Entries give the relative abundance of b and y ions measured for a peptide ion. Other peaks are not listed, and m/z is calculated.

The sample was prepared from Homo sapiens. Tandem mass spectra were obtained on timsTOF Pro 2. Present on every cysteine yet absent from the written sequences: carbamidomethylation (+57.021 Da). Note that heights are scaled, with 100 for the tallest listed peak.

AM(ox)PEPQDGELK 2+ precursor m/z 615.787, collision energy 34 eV
445.175, 23 "b4";
446.261, 32 "y4";
561.288, 100 "y5";
689.346, 54 "y6";
786.399, 76 "y7";
915.442, 32 "y8";
1012.495, 66 "y9"

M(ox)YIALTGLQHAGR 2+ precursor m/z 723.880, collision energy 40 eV
303.178, 42 "y3";
311.106, 43 "b2";
424.190, 23 "b3";
440.236, 56 "y4";
495.227, 27 "b4";
568.295, 38 "y5";
608.311, 5 "b5";
681.379, 26 "y6";
738.401, 49 "y7";
766.380, 39 "b7";
839.448, 100 "y8";
952.532, 68 "y9";
1007.523, 21 "b9";
1023.569, 43 "y10";
1136.653, 15 "y11";
1272.641, 5 "b12";
1299.717, 25 "y12"

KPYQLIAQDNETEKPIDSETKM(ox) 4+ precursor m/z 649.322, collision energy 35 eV
226.155, 43 "b2";
294.148, 40 "y2";
372.226, 51 "b6++";
395.196, 27 "y3";
468.721, 31 "y8++";
471.774, 19 "b8++";
517.277, 42 "b4";
524.238, 30 "y4";
529.287, 34 "b9++";
532.768, 42 "y9++";
597.290, 30 "y10++";
611.271, 44 "y5";
630.361, 100 "b5";
647.813, 36 "y11++";
650.830, 40 "b11++";
712.335, 44 "y12++";
726.297, 36 "y6";
743.445, 85 "b6";
769.356, 43 "y13++";
814.482, 33 "b7";
826.870, 17 "y14++";
839.382, 23 "y7";
890.899, 33 "y15++";
926.417, 25 "y16++";
936.434, 67 "y8";
942.541, 21 "b8";
992.505, 15 "b17++";
1057.568, 34 "b9";
1064.529, 4 "y9";
1171.611, 24 "b10";
1193.572, 30 "y10";
1294.620, 16 "y11";
1423.662, 5 "y12";
1537.705, 9 "y13"

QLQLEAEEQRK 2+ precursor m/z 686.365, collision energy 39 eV
370.208, 71 "b3";
431.272, 84 "y3";
560.315, 73 "y4";
689.358, 60 "y5";
760.395, 100 "y6";
889.437, 56 "y7";
1002.521, 46 "y8";
1130.580, 38 "y9"

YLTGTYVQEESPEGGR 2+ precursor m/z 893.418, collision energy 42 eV
515.257, 100 "y5";
602.289, 66 "y6";
860.374, 34 "y8";
988.433, 54 "y9";
1055.504, 58 "b9";
1087.501, 60 "y10";
1184.547, 63 "b10";
1250.565, 83 "y11";
1271.579, 48 "b11";
1509.682, 11 "y14"

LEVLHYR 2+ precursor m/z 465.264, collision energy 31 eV
243.134, 74 "b2";
338.182, 61 "y2";
475.241, 58 "y3";
588.325, 100 "y4";
592.345, 59 "b5";
687.394, 99 "y5";
816.436, 99 "y6"

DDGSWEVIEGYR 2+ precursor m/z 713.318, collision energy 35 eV
288.083, 51 "b3";
375.115, 75 "b4";
395.204, 67 "y3";
524.246, 89 "y4";
561.194, 100 "b5";
637.330, 67 "y5";
690.237, 63 "b6";
736.399, 62 "y6";
789.305, 68 "b7";
865.441, 84 "y7";
902.389, 35 "b8";
1051.521, 60 "y8";
1138.553, 82 "y9"

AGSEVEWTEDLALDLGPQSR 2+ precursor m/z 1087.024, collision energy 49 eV
444.209, 93 "b5";
487.262, 56 "y4";
544.284, 89 "y5";
573.251, 89 "b6";
657.368, 90 "y6";
759.331, 97 "b7";
772.395, 67 "y7";
885.479, 100 "y8";
956.516, 20 "y9";
989.421, 56 "b9";
1184.627, 29 "y11";
1288.569, 59 "b12";
1313.670, 71 "y12"

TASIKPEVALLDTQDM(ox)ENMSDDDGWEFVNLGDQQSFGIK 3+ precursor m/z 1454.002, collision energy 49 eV
317.218, 67 "y3";
464.287, 100 "y4";
679.377, 72 "y6";
1010.588, 43 "b10";
1206.611, 45 "y11";
1305.680, 30 "y12";
1454.629, 56 "b26++";
1577.697, 54 "b28++"